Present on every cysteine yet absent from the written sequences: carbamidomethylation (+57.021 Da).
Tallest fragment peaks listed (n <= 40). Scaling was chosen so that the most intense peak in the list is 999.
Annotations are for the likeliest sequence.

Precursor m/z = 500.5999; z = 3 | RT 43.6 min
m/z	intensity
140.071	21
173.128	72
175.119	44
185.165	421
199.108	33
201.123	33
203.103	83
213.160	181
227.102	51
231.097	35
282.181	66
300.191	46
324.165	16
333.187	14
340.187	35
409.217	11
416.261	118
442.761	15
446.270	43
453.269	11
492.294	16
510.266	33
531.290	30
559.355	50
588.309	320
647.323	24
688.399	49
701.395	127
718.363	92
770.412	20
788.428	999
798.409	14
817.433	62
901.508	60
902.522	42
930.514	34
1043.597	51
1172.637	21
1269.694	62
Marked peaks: 175.119: y1, 510.266: y4, 647.323: y5, 324.165: y5²⁺, 718.363: y6, 817.433: y7, 409.217: y7²⁺, 930.514: y8, 1043.597: y9, 1172.637: y10, 1269.694: y11, 231.097: b2, 531.290: b10²⁺, 203.103: a2
Rank 1: TEPELLVAHAYTR
Conf.: firm, 99%
Other possibilities: n/a
PTMs: none | Theoretical neutral mass: 1498.7780 Da | Precursor error: -0.1 ppm | Explained intensity: 17% | Bond coverage: 10 of 12 | From protein: Heme oxygenase 1 (HMOX1, P09601) | Protein's organism: Homo sapiens | Precursor neutral mass: 1498.778 Da | Order not shown by the fragments: T1-E2, Y11-T12
Probably co-isolated: VLSIGDGIAR (2+), giving 213.160: b2, 300.191: b3, 416.261: y4, 588.309: y6, 701.395: y7, 788.428: y8, 901.508: y9

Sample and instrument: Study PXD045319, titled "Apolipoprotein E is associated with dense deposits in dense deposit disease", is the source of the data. Species: Homo sapiens. Conditions of this sample: material: laser-microdissected glomeruli (FFPE kidney biopsy); clinical group: dense deposit disease. Proteolysis was carried out with trypsin.